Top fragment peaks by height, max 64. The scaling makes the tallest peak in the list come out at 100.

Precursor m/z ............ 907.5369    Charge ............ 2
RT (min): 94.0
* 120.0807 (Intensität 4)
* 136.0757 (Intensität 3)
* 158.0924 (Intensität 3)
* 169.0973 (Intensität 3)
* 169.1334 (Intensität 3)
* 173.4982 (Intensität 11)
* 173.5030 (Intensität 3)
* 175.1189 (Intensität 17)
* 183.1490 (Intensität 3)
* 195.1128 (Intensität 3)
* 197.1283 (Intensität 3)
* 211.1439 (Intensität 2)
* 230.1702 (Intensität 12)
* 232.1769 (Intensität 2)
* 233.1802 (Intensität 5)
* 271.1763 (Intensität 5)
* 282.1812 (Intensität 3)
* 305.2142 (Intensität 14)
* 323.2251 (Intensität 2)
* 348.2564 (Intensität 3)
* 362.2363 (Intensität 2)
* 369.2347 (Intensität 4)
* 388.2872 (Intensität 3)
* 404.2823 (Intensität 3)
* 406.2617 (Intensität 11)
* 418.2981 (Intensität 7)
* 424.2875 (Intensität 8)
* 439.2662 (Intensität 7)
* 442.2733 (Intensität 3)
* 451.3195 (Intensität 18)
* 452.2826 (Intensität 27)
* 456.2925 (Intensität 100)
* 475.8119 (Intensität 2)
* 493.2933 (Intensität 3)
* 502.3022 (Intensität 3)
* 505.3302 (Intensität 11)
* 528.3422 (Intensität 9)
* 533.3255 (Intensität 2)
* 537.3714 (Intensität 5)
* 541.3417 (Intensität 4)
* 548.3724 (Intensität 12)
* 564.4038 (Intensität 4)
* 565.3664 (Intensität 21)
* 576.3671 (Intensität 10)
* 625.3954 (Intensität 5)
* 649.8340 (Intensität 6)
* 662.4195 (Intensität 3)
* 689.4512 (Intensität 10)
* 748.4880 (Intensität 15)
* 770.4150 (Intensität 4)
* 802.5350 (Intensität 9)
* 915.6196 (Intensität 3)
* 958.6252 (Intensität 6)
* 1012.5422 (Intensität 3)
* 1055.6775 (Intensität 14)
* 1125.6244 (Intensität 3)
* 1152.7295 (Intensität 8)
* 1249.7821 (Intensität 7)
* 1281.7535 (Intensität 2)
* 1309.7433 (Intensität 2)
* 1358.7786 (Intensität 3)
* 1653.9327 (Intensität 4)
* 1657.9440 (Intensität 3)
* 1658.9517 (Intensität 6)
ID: [TMTpro]-TVALLLEAGADPALR [0.99]
Modifications: a TMTpro tag on the N-terminus | Molecular formula: C75[13C]7H141N19[15N]2O24 | Calculated mass: 1813.0634 Da | Matched intensity: 47% | Cleavages seen: 9 of 14 | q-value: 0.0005 | Measured neutral mass: 1813.059 Da | Order not shown by the fragments: A8-D11, P12-L14
Annotation: 456.2925 y4, 175.1189 y1, 305.2142 cleaved tag, 548.3724 a3, 505.3302 b2, 406.2617 b1, 689.4512 b4, 576.3671 b3, 802.5350 b5, 439.2662 y4-NH3, 271.1763 y2-NH3, 770.4150 y8, 915.6196 b6, 1358.7786 b11, 1125.6244 y11, 169.0973 int PA, 1012.5422 y10, 158.0924 y1-NH3, 282.1812 int PAL, 1309.7433 y13

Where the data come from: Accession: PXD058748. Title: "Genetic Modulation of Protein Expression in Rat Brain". The specimen is from Rattus norvegicus. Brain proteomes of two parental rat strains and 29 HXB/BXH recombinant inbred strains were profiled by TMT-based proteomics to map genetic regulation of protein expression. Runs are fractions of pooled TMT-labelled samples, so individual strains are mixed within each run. Conditions of this sample: material: whole brain. enzyme=trypsin. Fragment spectra were generated by HCD and measured on Orbitrap Fusion.